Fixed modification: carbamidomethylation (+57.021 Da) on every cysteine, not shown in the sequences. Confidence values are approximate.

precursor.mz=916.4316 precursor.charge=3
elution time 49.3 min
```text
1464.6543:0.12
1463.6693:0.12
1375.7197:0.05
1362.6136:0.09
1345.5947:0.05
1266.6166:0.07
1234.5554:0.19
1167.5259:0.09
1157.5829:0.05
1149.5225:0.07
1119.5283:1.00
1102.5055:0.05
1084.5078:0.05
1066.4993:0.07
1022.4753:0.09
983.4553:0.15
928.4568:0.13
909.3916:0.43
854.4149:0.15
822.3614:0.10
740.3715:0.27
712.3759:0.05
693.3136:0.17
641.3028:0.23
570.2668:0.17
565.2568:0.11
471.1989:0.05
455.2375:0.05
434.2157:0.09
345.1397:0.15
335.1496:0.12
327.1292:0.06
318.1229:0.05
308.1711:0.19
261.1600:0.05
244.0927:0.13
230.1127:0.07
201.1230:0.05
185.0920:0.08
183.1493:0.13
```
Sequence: VAHFDAVNETTVTQDPISEQMVCR
Confidence: firm
Alternative assignments: n/a
Mods: only the fixed ones
Chemical formula: C115H183N33O41S2
Share of listed intensity explained: 86%
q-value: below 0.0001
Precursor neutral mass: 2746.273 Da
Order taken from the database: V1-H3, T11-V12, C23-R24
What each peak is:
- 1119.53: y9
- 909.39: y7
- 740.37: b7
- 641.30: b6
- 308.17: b3
- 1234.56: y10
- 570.27: b5
- 693.31: y5
- 345.14: NET internal
- 854.41: b8
- 983.46: b9
- 244.09: NE internal
- 335.15: y2
- 1463.67: y12
- 565.26: y4
- 822.36: y6
- 434.22: y3
- 1022.48: y8
- 1362.61: y11
- 230.11: TQ internal
- 1066.50: b10-H2O
- 1266.62: b12-H2O
- 327.13: NET-H2O internal
- 455.24: b4
- 1345.59: y11-NH3
- 471.20: AHFD internal
- 712.38: a7
- 1102.51: y9-NH3
- 318.12: y2-NH3
- 201.12: TV internal
- 1084.51: b10

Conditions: This one is from Leishmania mexicana MHOM/GT/2001/U1103. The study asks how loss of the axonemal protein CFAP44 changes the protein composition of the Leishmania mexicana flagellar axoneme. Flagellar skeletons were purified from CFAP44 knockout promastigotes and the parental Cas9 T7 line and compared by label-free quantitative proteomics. Promastigotes extracted with 1% octylglucoside, then 1M NaCl; flagellar skeletons purified by sucrose gradient centrifugation; FASP tryptic digestion; LC-MS/MS on Q Exactive; label-free quantitation (SINQ). Sample conditions: strain: MHOM/GT/2001/U1103 Cas9 T7; material: flagellar skeletons (axonemes) of promastigotes; genotype: parental (Cas9 T7); extract: detergent- and salt-insoluble flagellar skeleton fraction. The digest was prepared with trypsin. Acquisition details: instrument Q Exactive, fragmentation HCD.